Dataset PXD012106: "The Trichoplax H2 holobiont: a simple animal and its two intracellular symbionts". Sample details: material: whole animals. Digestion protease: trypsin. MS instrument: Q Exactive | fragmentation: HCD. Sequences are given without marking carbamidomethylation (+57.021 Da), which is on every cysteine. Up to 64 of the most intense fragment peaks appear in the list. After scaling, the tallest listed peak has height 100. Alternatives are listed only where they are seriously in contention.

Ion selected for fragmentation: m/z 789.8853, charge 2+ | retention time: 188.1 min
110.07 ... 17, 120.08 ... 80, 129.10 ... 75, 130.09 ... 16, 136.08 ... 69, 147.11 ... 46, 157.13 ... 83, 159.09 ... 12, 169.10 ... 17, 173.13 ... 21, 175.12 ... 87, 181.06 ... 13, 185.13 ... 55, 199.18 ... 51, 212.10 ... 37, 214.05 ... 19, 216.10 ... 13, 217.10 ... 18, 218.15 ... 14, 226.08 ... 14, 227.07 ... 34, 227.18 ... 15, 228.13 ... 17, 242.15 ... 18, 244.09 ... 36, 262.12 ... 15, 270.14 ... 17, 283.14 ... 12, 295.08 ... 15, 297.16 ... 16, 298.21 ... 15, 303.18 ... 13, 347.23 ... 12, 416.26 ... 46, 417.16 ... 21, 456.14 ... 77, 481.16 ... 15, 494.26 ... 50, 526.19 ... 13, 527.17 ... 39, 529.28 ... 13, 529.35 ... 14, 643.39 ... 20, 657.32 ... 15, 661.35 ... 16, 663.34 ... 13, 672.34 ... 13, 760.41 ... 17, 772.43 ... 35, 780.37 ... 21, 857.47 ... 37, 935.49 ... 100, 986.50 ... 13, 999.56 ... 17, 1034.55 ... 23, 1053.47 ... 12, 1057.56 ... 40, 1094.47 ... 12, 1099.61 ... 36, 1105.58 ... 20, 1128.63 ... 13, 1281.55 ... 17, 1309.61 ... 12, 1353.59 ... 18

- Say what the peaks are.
  y1 +K 147.11
y2 +A 218.15
y5 +YYQ 672.34
y8 +SFM(ox) 1053.47
y10 +NN 1281.55
b2 +AL 185.13
b3 +L 298.21
y1-H2O 129.10
y1-NH3 130.09
a2 157.13
immonium F 120.08
immonium Y 136.08

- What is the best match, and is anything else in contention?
  1. ALLNNSFM(ox)YYQAK [confident, 99%]

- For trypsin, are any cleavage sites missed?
  No.

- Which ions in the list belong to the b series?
  b2 and b3.